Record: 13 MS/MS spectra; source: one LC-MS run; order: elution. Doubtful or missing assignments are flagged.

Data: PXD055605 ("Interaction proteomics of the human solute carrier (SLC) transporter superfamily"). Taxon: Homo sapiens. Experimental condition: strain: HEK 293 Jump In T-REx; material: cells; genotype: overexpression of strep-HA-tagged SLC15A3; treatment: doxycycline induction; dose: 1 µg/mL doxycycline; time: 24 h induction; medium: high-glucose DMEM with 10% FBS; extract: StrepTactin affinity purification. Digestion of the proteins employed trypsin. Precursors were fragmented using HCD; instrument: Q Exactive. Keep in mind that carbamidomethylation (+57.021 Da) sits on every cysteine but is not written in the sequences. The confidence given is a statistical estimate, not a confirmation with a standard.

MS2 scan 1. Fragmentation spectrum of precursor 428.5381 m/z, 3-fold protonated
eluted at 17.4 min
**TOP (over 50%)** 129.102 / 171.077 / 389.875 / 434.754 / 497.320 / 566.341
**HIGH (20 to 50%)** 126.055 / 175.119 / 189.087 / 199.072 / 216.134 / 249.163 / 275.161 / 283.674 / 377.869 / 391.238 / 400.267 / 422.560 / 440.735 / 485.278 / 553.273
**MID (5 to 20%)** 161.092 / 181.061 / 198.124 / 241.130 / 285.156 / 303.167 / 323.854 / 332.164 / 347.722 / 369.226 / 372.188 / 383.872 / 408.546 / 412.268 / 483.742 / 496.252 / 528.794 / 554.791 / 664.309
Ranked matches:
1) ESTSSKS(ph)PPRK, probability 99%
Chemical formula: C49H87N16O22P; Theoretical neutral mass: 1282.5918 Da; Backbone bonds with an ion: 3 of 10; Source protein: General transcription factor II-I (GTF2I, P78347)
Fragment annotation: y4 at 497.320; y5-H3PO4 at 566.341; y8-H3PO4++ at 434.754; y1-H2O at 129.102; y3 at 400.267; y5-H3PO4++ at 283.674; y9-H3PO4++ at 485.278; y4++ at 249.163; internal-SK at 216.134; y7-H3PO4++ at 391.238; b2-H2O at 199.072; a2 at 189.087; internal-SK-H2O at 198.124; y6-H3PO4++ at 347.722; y8++ at 483.742; y10-H3PO4++ at 528.794; internal-SSK-H2O at 285.156; internal-SSK at 303.167

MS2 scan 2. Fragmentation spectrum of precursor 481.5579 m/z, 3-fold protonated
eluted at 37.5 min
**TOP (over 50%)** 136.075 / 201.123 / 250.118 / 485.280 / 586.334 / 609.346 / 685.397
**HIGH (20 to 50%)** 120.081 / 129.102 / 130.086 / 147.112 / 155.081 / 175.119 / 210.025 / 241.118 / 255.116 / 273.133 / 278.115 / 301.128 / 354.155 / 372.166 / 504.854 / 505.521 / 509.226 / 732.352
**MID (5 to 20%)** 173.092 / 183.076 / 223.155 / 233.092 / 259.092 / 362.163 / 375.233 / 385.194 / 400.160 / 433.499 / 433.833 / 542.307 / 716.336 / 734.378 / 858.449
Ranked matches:
1) EAEEVNCPHLSR as its M+2 isotope, probability 75%
Fragment annotation: y5 at 609.346; y1 at 175.119; y6++ at 385.194; a2 at 173.092; b2-H2O at 183.076; y3 at 375.233

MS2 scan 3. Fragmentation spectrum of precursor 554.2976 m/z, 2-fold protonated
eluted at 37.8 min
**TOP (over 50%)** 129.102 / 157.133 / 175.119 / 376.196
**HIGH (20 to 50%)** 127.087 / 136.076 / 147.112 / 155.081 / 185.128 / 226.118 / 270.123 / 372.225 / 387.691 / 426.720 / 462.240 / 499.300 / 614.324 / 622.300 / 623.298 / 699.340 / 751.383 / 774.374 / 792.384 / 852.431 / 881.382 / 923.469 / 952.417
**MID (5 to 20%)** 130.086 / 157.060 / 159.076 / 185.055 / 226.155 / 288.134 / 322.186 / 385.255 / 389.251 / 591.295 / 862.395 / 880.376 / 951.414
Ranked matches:
1) ALATHDNPLR, probability 99%
Chemical formula: C47H78N16O15; Theoretical neutral mass: 1106.5833 Da; Backbone bonds with an ion: 7 of 9; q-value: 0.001; Source protein: Sarcoplasmic/endoplasmic reticulum calcium ATPase 2 (ATP2A2, P16615)
Fragment annotation: a2 at 157.133; y6++ at 376.196; y1 at 175.119; y6 at 751.383; y8 at 923.469; y5 at 614.324; b2 at 185.128; y4 at 499.300; y7++ at 426.720; y7 at 852.431; y8++ at 462.240; b6-H2O at 591.295; y3 at 385.255

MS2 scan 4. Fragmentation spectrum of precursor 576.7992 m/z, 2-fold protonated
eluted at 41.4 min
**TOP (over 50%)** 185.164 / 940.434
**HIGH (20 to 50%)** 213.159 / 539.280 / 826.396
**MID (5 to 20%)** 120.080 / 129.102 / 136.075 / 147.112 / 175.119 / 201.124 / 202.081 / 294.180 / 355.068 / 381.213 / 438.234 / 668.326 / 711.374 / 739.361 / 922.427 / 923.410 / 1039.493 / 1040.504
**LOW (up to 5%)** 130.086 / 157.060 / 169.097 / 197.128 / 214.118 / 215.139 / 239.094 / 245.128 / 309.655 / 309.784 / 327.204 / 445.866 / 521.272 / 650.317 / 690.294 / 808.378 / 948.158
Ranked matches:
1) IVNSAQ(deam)TGSFK, probability 99%
Chemical formula: C50H81N13O18; Theoretical neutral mass: 1151.5823 Da; Backbone bonds with an ion: 10 of 10; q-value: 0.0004; Source protein: ATP synthase F(0) complex subunit g, mitochondrial (ATP5MG, O75964)
Fragment annotation: a2 at 185.164; y9 at 940.434; b2 at 213.159; y5 at 539.280; y8 at 826.396; y6 at 668.326; y9-NH3 at 923.410; y4 at 438.234; y7 at 739.361; y1-H2O at 129.102; y1 at 147.112; y9-H2O at 922.427; y10 M+1 at 1040.504; y10 at 1039.493; y2 at 294.180; internal-NS at 202.081; y3 at 381.213; imm F at 120.080; y5-H2O at 521.272; y6-H2O at 650.317; y8-H2O at 808.378; b3 at 327.204; y1-NH3 at 130.086; internal-VN at 214.118

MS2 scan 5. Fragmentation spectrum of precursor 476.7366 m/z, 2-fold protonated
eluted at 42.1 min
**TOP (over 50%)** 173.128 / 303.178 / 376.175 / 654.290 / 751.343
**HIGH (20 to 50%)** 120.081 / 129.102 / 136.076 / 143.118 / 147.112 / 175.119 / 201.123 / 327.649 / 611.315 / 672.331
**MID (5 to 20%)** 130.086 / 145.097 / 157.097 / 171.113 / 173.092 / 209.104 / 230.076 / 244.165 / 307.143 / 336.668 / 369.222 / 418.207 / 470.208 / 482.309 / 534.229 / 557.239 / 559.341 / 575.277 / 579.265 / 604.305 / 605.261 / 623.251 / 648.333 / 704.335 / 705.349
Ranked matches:
1) LSPPSYCK as its M+1 isotope, probability 99%
Chemical formula: C42H66N10O13S; Theoretical neutral mass: 950.4532 Da; Backbone bonds with an ion: 6 of 7; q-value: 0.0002; Source protein: Probable phospholipid-transporting ATPase IIB (ATP9B, O43861)
Fragment annotation: y6++ at 376.175; y5 at 654.290; y6 at 751.343; a2 at 173.128; imm Y at 136.076; y1-H2O at 129.102; b2 at 201.123; y1 at 147.112; y5++ at 327.649; y2 at 307.143; y4 at 557.239; y3 at 470.208; y1-NH3 at 130.086

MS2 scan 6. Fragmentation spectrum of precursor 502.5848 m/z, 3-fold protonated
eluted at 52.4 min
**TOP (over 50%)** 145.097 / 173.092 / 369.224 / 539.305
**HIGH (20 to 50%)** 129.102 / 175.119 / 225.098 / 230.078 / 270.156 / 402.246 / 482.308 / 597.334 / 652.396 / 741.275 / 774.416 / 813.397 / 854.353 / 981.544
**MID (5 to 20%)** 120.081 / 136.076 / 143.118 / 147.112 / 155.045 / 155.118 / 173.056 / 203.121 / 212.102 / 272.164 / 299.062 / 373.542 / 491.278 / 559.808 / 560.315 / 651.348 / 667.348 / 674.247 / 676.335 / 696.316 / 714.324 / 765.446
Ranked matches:
1) (fo)-SGGASHSELIHNLR, probability 50%
2) S(fo)GGASHSELIHNLR, probability 40%
Positional isomers that this scan does not fully resolve.
Source protein: Protein-L-isoaspartate(D-aspartate) O-methyltransferase (PCMT1, P22061)
Fragment annotation for the first candidate: y4 at 539.305; y1 at 175.119; y4++ at 270.156; y3 at 402.246; b3 at 230.078; y8 at 981.544; b8 at 741.275; b9 at 854.353; y5 at 652.396; b2 at 173.056; y9++ M+1 at 560.315; y9++ at 559.808; b2-H2O at 155.045; y8++ at 491.278; y12++ at 667.348

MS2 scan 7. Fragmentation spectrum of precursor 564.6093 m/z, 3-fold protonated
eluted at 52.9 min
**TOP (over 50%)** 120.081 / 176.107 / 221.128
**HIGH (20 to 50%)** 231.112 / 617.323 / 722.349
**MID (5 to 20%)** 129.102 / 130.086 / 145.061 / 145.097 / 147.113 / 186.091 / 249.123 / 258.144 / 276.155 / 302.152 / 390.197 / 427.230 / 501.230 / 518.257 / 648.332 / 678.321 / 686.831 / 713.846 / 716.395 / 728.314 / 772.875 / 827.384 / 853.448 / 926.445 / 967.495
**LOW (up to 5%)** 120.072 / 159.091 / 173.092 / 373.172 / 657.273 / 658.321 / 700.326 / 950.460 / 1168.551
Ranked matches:
1) FTAGSNFNHVVQNEK, probability 99%
Chemical formula: C74H110N22O24; Theoretical neutral mass: 1690.8063 Da; Backbone bonds with an ion: 12 of 14; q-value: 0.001; Source protein: Protein-S-isoprenylcysteine O-methyltransferase (ICMT, O60725)
Fragment annotation: imm F at 120.081; a2 at 221.128; y13++ at 722.349; b2-H2O at 231.112; y5 at 617.323; y12++ at 686.831; b2 at 249.123; y1-H2O at 129.102; y3 at 390.197; y7 at 853.448; y6 at 716.395; y4 at 518.257; y1 at 147.113; y8 at 967.495; y4-NH3 at 501.230; y2-H2O at 258.144; y14++ at 772.875; y1-NH3 at 130.086; y2 at 276.155; y12-NH3++ at 678.321; internal-TA-CO at 145.097; y7++ at 427.230; internal-GS at 145.061; b3-H2O at 302.152; y11++ at 658.321; y8-NH3 at 950.460; y3-NH3 at 373.172; internal-TA at 173.092; b13-NH3++ at 700.326

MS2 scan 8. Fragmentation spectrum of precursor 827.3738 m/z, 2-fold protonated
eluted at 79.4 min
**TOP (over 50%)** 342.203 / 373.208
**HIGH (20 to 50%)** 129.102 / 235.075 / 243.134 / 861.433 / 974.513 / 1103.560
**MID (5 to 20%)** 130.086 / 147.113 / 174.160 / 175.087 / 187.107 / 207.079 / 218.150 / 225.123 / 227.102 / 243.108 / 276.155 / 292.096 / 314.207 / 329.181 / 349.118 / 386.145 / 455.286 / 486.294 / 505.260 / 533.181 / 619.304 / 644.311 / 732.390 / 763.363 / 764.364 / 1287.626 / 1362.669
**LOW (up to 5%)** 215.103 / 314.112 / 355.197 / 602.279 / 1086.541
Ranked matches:
1) M(ox)SGGW(ox)ELELNGTEAK, probability 90%
Chemical formula: C69H108N18O27S; Theoretical neutral mass: 1652.7352 Da; Backbone bonds with an ion: 11 of 14; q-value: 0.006; Source protein: Complement component 1 Q subcomponent-binding protein, mitochondrial (C1QBP, Q07021)
Fragment annotation: y9 at 974.513; internal-EL at 243.134; b2 at 235.075; y10 at 1103.560; y1-H2O at 129.102; y8 at 861.433; y11-H2O++ at 644.311; y6 at 619.304; y7 at 732.390; internal-EL-H2O at 225.123; y1 at 147.113; y5 at 505.260; y11-H2O at 1287.626; y2 at 218.150; b4 at 349.118; a2 at 207.079; b5-H2O at 533.181; y3-H2O at 329.181; y1-NH3 at 130.086; b3 at 292.096; y6-NH3 at 602.279; y10-NH3 at 1086.541

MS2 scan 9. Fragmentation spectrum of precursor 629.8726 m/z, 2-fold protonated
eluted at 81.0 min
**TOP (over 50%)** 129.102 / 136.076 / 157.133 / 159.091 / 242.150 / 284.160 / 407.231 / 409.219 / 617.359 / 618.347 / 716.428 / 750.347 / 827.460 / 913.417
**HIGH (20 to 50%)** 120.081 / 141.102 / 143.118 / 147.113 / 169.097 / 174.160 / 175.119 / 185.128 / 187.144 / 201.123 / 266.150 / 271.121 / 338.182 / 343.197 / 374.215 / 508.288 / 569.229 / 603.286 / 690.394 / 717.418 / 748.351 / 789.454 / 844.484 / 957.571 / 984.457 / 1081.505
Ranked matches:
1) LSTLQVGSLNVK, probability 99%
Chemical formula: C55H99N15O18; Theoretical neutral mass: 1257.7293 Da; Backbone bonds with an ion: 6 of 11; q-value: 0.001; Source protein: Hydroxyacylglutathione hydrolase, mitochondrial (HAGH, Q16775)
Fragment annotation: y1-H2O at 129.102; y6 at 617.359; b3-H2O at 284.160; y7 at 716.428; y8-NH3 at 827.460; y1 at 147.113; b2 at 201.123; y8 at 844.484; y3-NH3 at 343.197; y9 at 957.571

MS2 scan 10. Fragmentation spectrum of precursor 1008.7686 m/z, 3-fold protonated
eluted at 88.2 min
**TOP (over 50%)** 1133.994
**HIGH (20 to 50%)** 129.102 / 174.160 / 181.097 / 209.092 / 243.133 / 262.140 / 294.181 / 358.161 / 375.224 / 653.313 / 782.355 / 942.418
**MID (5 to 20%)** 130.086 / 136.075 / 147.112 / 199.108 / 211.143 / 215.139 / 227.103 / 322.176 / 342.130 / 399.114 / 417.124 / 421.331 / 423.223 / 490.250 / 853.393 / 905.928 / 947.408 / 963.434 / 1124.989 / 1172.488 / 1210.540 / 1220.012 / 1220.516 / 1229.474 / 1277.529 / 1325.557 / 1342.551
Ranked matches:
1) EPLEDGDPEDDRTLDDDELAEYDLDK as its M+2 isotope, probability 99%
Chemical formula: C125H188N30O57; Theoretical neutral mass: 3021.2735 Da; Backbone bonds with an ion: 14 of 25; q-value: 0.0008; Source protein: Periodic tryptophan protein 1 homolog (PWP1, Q13610)
Fragment annotation: y19++ at 1133.994; internal-LE at 243.133; y2 at 262.140; y5 at 653.313; y3 at 375.224; b2-H2O at 209.092; y6 at 782.355; y1-H2O at 129.102; internal-LED at 358.161; y21++ M+1 at 1220.516; y22++ at 1277.529; y7 at 853.393; internal-TL at 215.139; y1 at 147.112; y4 at 490.250; y16++ at 963.434; b3-H2O at 322.176; y10 at 1210.540; internal-EDGD at 417.124; y19-H2O++ at 1124.989; b2 at 227.103; internal-DPE at 342.130; y21++ at 1220.012; a2 at 199.108; imm Y at 136.075; y1-NH3 at 130.086; y15++ at 905.928; internal-PL at 211.143

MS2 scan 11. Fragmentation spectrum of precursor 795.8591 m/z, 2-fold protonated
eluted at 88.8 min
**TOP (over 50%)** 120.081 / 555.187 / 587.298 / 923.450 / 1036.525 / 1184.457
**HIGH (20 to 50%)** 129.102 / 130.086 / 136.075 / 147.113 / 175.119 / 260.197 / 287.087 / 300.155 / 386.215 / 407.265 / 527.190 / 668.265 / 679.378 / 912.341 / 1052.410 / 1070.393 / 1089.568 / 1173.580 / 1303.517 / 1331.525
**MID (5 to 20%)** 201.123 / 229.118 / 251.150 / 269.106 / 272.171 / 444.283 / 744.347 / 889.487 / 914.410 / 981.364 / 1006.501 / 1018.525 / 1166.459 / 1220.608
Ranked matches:
1) (fo)-EEMHLEDSANFIK, probability 85%
Chemical formula: C68H103N17O25S; Theoretical neutral mass: 1589.7032 Da; Backbone bonds with an ion: 8 of 12; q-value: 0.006; Source protein: Sarcoplasmic/endoplasmic reticulum calcium ATPase 2 (ATP2A2, P16615)
Fragment annotation: imm F at 120.081; b10 at 1184.457; b4 at 555.187; y10++ at 587.298; y9 at 1036.525; y8 at 923.450; y1 at 147.113; y2 at 260.197; y1-H2O at 129.102; y1-NH3 at 130.086; b5 at 668.265; b7 at 912.341; a4 at 527.190; y10 at 1173.580; b11 at 1331.525; b2 at 287.087; a11 at 1303.517; y6 at 679.378; y3 at 407.265; y9-H2O at 1018.525; internal-HL at 251.150; b8-H2O at 981.364; internal-MH at 269.106

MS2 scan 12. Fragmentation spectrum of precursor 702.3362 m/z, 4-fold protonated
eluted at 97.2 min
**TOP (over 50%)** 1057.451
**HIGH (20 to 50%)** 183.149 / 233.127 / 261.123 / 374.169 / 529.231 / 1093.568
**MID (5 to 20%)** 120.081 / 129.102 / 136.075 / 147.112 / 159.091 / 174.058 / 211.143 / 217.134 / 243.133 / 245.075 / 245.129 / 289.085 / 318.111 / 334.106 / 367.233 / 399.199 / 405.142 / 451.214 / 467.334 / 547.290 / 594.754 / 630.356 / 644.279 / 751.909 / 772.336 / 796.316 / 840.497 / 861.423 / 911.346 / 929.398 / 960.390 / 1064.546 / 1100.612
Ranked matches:
1) KKPIPFEPYISMDAMPGMQNMHDK as its M+1 isotope, probability 90%
Chemical formula: C124H193N31O35S4; Theoretical neutral mass: 2804.3158 Da; Backbone bonds with an ion: 11 of 23; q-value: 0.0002; Source protein: NIPA-like protein 3 (NIPAL3, Q6P499)
Fragment annotation: y9 at 1057.451; y9++ at 529.231; internal-PFE at 374.169; internal-PY at 261.123; internal-PY-CO at 233.127; internal-PI-CO at 183.149; internal-PF at 245.129; internal-SMD at 334.106; internal-SMDA at 405.142; y8 at 960.390; internal-PF-CO at 217.134; b4 at 467.334; internal-PI at 211.143; internal-MDA at 318.111; b7 at 840.497; b2++ at 129.102; b9 at 1100.612; imm Y at 136.075; y5 at 644.279; y3 at 399.199; imm F at 120.081; y1 at 147.112; y6 at 772.336; y10++ at 594.754

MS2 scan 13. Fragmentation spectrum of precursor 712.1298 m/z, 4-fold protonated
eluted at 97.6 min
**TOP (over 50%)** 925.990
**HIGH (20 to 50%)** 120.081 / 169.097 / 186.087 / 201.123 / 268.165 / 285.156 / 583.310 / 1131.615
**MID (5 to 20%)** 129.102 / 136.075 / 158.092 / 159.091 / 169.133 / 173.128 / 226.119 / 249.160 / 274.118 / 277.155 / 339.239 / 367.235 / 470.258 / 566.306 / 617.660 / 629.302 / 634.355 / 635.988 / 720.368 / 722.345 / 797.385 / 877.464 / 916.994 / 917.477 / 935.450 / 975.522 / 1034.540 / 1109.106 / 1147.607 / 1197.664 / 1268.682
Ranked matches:
1) NAVSWAPAVVPGSLIDHPSGQKPNYIK, probability 90%
Chemical formula: C130H201N35O37; Theoretical neutral mass: 2844.4923 Da; Backbone bonds with an ion: 10 of 26; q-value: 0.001; Source protein: Protein SEC13 homolog (SEC13, P55735)
Fragment annotation: y17++ at 925.990; internal-PAV at 268.165; internal-AP at 169.097; b2 at 186.087; y10 at 1131.615; b3 at 285.156; internal-SL at 201.123; internal-PGSLID at 583.310; internal-YI at 277.155; a2 at 158.092; y1-H2O at 129.102; internal-PAVV at 367.235; y17+++ at 617.660; y5 at 634.355; y17-NH3++ at 917.477; internal-YI-CO at 249.160; imm Y at 136.075; b6 at 629.302; y18++ at 975.522; y16++ at 877.464; y11 at 1268.682; y21++ at 1109.106; y10++ at 566.306; b8 at 797.385; imm W at 159.091; internal-SW at 274.118; internal-SL-CO at 173.128; y17-H2O++ at 916.994